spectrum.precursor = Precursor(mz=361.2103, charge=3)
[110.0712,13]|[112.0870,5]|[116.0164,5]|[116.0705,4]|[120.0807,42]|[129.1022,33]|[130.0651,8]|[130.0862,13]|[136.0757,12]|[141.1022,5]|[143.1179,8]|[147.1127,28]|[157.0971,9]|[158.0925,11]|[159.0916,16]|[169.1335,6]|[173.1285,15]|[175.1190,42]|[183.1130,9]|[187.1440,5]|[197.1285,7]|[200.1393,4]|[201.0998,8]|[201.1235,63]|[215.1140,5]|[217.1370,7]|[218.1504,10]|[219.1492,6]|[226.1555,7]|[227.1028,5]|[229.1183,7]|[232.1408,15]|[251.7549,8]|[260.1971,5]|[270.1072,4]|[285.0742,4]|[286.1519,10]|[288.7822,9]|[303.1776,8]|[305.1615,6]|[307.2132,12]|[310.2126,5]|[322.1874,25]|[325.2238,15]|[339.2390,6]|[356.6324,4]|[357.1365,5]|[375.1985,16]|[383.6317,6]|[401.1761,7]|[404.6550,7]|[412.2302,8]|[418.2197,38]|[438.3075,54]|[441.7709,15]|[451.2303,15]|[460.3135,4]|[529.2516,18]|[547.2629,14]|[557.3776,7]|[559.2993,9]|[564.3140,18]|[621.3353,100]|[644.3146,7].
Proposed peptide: KPVLPEWGR (0.99)
Molecular formula: C51H80N14O12
Mass error: +1.0 ppm
Backbone bonds with an ion: 7 of 8
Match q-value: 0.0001
Taxon: Dehalobacter restrictus
Precursor neutral mass: 1080.609 Da
Stretches of unproven order: K1-P2
Interpreted peaks:
112.0870 → R-17 immonium
158.0925 → y1-17
159.0916 → W immonium
175.1190 → y1
201.0998 → y3-17^2+
215.1140 → y2-17
226.1555 → b2
232.1408 → y2
307.2132 → b3-18
310.2126 → internal PVL
325.2238 → b3
418.2197 → y3
438.3075 → b4
529.2516 → y4-18
547.2629 → y4
644.3146 → y5

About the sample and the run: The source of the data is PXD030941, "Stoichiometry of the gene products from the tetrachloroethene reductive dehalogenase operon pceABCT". Source organism: Dehalobacter restrictus. Protein cleavage by trypsin. Fragmentation by HCD; spectra measured on Orbitrap Exploris 480.